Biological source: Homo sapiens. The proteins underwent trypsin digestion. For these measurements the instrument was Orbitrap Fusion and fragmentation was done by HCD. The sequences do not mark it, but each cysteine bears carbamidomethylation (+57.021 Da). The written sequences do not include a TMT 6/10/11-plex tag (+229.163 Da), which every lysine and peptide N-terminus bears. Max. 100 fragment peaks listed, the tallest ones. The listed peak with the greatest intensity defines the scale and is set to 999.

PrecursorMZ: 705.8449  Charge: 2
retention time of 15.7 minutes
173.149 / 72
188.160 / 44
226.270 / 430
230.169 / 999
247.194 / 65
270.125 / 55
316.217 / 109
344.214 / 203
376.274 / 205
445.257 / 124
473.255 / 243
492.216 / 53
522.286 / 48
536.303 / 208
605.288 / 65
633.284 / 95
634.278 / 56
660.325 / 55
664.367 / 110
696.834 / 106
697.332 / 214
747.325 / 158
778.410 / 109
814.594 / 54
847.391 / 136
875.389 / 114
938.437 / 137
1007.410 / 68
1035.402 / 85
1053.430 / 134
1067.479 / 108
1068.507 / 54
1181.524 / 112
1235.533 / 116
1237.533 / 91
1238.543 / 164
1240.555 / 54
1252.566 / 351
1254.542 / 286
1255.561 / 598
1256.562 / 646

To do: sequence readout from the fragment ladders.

The precursor sits at m/z 705.8449 with charge 2+, so the neutral mass is 1409.675 Da.

The y ions, taken from the C-terminus, build up from water plus a proton (19.018):
y1 376.274: +357.256 = K(+229.16)
y2 536.303: +160.029 = C(+57.02)
y3 664.367: +128.064 = Q
y4 778.410: +114.043 = N
y5 938.437: +160.027 = C(+57.02)
y6 1067.479: +129.042 = E
Gap from the last y ion to MH+: 343.20 = N with the terminal +229.16

b ladder as read from the N-terminus, with a proton (1.007) as the base:
b1 344.214: +343.207 = N with the terminal +229.16
b2 473.255: +129.041 = E
b3 633.284: +160.029 = C(+57.02)
b4 747.325: +114.041 = N
b5 875.389: +128.064 = Q
b6 1035.402: +160.013 = C(+57.02)
Interval from the last b ion to the full peptide (MH+ less H2O): 357.27 = K(+229.16)

It matches NECNQCK, which is 1409.680 Da by calculation.

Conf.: secure
Peak labels: {"y(1)": 376.274, "y(2)": 536.303, "y(3)": 664.367, "y(4)": 778.410, "y(5)": 938.437, "y(6)": 1067.479, "b(1)": 344.214, "b(2)": 473.255, "b(3)": 633.284, "b(4)": 747.325, "b(5)": 875.389, "b(6)": 1035.402, "a(1)": 316.217, "a(2)": 445.257, "a(3)": 605.288, "a(5)": 847.391, "p-H2O 2+": 696.834, "p-NH3 2+": 697.332, "cleaved tag": 230.169}